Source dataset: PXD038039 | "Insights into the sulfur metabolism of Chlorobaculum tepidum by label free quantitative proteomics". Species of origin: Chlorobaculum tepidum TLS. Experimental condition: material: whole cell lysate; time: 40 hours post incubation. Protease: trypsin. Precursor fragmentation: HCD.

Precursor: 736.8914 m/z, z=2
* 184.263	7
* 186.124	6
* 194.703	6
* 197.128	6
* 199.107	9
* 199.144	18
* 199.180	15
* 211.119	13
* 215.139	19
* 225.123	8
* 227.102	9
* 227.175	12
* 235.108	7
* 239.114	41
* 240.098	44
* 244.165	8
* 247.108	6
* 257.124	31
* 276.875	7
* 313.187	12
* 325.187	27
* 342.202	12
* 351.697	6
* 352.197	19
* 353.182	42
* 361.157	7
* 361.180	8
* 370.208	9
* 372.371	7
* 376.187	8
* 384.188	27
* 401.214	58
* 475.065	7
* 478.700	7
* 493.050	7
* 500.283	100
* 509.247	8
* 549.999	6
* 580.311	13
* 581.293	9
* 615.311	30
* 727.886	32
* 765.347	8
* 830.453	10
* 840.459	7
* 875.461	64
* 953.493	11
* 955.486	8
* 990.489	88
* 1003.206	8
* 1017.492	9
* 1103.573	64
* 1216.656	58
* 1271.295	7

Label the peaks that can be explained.
197.128 (internal VP); 199.107 (internal PE-CO); 199.180 (internal IL-CO); 227.102 (internal PE); 227.175 (internal IL); 239.114 (b2-H2O); 240.098 (b2-NH3); 257.124 (b2); 342.202 (internal ILD); 352.197 (b3-H2O); 353.182 (b3-NH3); 370.208 (b3); 376.187 (internal LDF); 384.188 (y3-NH3); 401.214 (y3); 500.283 (y4); 580.311 (b5-H2O); 581.293 (b5-NH3); 615.311 (y5); 727.886 (prec-H2O^2+); 840.459 (b7-H2O); 875.461 (y7); 955.486 (b8-H2O); 990.489 (y8); 1103.573 (y9); 1216.656 (y10)

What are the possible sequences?
- QQILDFIDVPER - 99%

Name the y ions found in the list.
y3, y4, y5, y7, y8, y9 and y10.